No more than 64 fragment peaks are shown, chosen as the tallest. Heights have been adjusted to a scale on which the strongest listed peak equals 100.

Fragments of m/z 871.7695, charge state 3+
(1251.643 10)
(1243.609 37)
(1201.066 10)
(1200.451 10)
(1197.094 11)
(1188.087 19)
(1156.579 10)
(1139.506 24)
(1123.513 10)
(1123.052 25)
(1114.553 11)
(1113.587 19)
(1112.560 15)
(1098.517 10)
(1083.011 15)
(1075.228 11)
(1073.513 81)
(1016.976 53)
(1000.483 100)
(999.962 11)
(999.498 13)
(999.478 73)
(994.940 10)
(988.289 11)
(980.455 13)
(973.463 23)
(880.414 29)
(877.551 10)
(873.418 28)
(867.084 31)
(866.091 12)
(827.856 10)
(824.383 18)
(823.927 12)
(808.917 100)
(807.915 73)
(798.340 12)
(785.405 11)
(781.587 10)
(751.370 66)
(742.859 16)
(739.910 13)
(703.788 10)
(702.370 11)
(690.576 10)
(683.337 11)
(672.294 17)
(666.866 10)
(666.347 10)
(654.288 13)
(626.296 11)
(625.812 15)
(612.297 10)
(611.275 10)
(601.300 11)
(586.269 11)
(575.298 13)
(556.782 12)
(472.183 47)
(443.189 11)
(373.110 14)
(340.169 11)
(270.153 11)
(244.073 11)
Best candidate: KEQQNAFYEILHLPNLNEEQR (prob. 45%); alternatively another sequence or form (prob. 55%)
Annotation: 556.78 is y_9²⁺, 611.28 is b_5-NH3, 626.30 is b_10²⁺, 742.86 is b_12-NH3²⁺, 751.37 is b_12²⁺, 807.92 is b_13²⁺, 866.09 is precursor-NH3³⁺, 999.48 is y_8, 1083.01 is b_18-NH3²⁺, 1112.56 is y_9, 1114.55 is y_18²⁺

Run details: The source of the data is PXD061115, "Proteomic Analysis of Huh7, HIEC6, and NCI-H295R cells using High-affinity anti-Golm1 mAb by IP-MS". The sample comes from Homo sapiens. Sample conditions: strain: NCI-H295R; treatment: control IgG pull-down; extract: immunoprecipitation. Protein digestion was performed with trypsin. Mass spectrometer used: Bruker Daltonics timsTOF series.